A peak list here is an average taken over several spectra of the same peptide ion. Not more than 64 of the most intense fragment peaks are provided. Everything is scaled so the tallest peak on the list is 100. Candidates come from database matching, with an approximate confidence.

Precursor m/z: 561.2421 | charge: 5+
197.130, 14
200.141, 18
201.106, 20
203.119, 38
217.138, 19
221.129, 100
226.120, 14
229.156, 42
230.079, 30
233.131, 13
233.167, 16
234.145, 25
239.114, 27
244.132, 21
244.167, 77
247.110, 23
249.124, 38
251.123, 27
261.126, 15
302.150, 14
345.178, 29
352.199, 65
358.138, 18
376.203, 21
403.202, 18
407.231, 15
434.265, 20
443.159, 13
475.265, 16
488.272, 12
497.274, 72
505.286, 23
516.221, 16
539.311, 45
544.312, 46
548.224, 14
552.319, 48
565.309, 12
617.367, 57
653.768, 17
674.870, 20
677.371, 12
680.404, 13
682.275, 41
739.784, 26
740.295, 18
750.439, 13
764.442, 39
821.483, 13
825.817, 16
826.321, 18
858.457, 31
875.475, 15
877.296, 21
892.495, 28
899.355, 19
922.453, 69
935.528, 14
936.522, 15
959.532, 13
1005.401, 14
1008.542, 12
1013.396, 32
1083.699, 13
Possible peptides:
* TATFMPKPMFGDN(deam)GSGM(ox)HC(cam)HM(ox)SLSK - probable, 90%
PTMs: deamidation on N13, oxidation on M17, carbamidomethylation on C19 and oxidation on M21 | Formula: C117H180N32O38S5
Peaks accounted for: 234.15 is y2 +SK, 434.27 is y4 +SL, 653.77 is y11^2+, 682.28 is y12^2+ +G, 739.78 is y13^2+ +N(deam), 825.82 is y15^2+ +GD, 899.36 is y16^2+ +F, 1013.40 is y18^2+ +PM, 403.20 is b4-18, 740.30 is b14-17^2+, 826.32 is y15^2+ iso1

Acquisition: Source species: Escherichia coli. Fragmentation was carried out by HCD.